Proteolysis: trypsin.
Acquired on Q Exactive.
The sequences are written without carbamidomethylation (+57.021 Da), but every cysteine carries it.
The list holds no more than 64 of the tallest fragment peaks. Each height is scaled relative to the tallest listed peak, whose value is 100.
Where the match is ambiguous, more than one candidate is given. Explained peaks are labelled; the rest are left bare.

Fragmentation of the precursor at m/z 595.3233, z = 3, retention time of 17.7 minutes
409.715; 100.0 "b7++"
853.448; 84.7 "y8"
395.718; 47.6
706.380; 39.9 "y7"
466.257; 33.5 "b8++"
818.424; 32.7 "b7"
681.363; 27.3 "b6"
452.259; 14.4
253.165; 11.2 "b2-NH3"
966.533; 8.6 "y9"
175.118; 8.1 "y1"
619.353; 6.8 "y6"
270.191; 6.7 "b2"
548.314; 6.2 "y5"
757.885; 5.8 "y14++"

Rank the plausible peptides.
IRPGQEHIFSASTGKR
Certainty: 99%
Other contenders: n/a

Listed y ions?
y1, y5, y6, y7, y8, y9 and y14.

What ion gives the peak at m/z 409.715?
Peak at m/z 409.715, assigned b7++: the first 7 residues (IRPGQEH), charge 2+.

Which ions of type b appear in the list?
b2, b6, b7 and b8.